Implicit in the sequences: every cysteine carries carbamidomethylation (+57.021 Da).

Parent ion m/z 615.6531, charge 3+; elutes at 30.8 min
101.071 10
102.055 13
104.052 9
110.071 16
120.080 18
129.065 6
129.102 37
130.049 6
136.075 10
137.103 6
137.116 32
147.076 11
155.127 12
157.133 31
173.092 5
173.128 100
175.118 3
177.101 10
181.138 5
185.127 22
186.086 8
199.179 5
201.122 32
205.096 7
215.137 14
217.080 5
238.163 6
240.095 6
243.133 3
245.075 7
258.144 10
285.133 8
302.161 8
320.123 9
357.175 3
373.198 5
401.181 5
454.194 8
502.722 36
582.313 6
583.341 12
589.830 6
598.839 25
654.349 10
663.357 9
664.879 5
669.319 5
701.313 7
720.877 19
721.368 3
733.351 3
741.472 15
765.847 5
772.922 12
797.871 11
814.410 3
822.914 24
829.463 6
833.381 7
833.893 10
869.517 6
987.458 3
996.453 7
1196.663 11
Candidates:
* SLGFDEPTEQPVRKNK, probable, 90%
Chemical formula: C80H129N23O27
Explained intensity: 46%
Bonds covered: 7 of 15
Protein match: Jupiter microtubule associated homolog 1 (JPT1, Q9UK76)
Position in protein: 31-46
Measured neutral mass: 1843.937 Da
Order not fixed by the main ion series: S1-L2, P7-E9, P11-K16
Annotation:
| m/z | ion |
|---|---|
| 101.07 | immonium Q |
| 102.06 | immonium E |
| 120.08 | immonium F |
| 129.10 | y1-H2O |
| 173.13 | a2 |
| 201.12 | b2 |
| 258.14 | b3 |
| 320.12 | int(GFD) |
| 589.83 | y10-H2O++ |
| 598.84 | y10++ |
| 654.35 | y11-H2O++ |
| 663.36 | y11++ |
| 720.88 | y12++ |
| 741.47 | y6 |
| 814.41 | y14-NH3++ |
| 822.91 | y14++ |
| 869.52 | y7 |
| 1196.66 | y10 |

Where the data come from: Sample from Homo sapiens. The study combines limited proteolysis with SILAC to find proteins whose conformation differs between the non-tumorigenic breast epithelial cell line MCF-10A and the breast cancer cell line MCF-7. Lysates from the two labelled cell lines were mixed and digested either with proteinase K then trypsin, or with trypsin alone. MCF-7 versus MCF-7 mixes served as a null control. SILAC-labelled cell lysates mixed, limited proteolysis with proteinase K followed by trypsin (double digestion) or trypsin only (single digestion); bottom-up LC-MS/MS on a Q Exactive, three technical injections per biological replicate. Sample conditions: material: cell lysate; method: SILAC, Q Exactive; silac pair: MCF-10A vs MCF-7. MS/MS fragmentation: HCD.